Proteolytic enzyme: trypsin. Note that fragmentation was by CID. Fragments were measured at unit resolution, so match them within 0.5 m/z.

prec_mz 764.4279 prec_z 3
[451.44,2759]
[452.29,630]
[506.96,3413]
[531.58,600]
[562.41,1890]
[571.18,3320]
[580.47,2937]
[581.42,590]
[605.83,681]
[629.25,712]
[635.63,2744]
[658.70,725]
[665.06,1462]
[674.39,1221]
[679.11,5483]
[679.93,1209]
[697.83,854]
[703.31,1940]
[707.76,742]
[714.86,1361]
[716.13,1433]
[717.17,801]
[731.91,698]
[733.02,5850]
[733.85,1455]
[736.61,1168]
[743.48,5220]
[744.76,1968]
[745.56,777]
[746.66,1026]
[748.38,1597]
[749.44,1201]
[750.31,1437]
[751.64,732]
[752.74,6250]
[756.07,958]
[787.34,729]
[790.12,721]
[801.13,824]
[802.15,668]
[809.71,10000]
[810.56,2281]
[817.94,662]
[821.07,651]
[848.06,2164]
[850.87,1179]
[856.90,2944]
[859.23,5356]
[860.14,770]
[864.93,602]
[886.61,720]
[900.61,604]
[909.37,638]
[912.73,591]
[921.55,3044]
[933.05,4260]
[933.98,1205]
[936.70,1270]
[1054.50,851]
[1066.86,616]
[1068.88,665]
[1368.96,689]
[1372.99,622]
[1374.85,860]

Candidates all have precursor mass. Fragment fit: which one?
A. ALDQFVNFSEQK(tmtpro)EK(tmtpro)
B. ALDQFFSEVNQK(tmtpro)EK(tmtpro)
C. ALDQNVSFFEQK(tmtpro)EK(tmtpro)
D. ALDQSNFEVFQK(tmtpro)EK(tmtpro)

A = ALDQFVNFSEQK(tmtpro)EK(tmtpro). How many b and y ions does each candidate match? 12 for A, 8 for B, 7 for C and 7 for D.

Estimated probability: 0.99
What each peak is: {"y8++": 809.71, "y7++": 752.74, "y6++": 679.11, "y9++": 859.23, "y7-H2O++": 743.48, "y3++": 506.96, "y4++": 571.18, "b12++": 856.90, "y2": 580.47, "y1": 451.44, "y5++": 635.63, "y12+++": 703.31, "y2-H2O": 562.41, "y11+++": 665.06, "b6": 674.39, "y12++": 1054.50, "y1 isotope": 452.29, "y2 isotope": 581.42}